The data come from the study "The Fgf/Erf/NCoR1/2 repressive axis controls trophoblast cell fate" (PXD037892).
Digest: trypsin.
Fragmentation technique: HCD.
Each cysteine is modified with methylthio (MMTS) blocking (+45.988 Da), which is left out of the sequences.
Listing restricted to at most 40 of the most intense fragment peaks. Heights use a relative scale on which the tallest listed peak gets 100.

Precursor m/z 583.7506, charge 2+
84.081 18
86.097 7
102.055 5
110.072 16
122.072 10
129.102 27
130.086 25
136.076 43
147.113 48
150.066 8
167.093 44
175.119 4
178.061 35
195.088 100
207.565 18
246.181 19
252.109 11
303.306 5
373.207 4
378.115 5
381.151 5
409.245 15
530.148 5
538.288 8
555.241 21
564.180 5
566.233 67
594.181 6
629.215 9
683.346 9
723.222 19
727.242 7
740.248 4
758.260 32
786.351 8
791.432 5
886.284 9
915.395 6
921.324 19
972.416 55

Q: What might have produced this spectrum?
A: GHGECVEYVK - 99%

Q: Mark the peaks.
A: 195.088 b2 | 972.416 y8 | 147.113 y1 | 167.093 a2 | 136.076 imm(Y) | 758.260 b7 | 129.102 y1-18 | 130.086 y1-17 | 555.241 y9(2+) | 246.181 y2 | 921.324 b8 | 84.081 imm(K-17) | 110.072 imm(H) | 409.245 y3 | 252.109 b3 | 629.215 b6 | 786.351 y6 | 538.288 y4 | 915.395 y7 | 381.151 b4 | 530.148 b5 | 102.055 imm(E) | 378.115 internal ECV | 740.248 b7-18

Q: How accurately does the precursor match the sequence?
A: -2.5 ppm, based on a calculated m/z of 583.7521.

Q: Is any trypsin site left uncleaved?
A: No, none.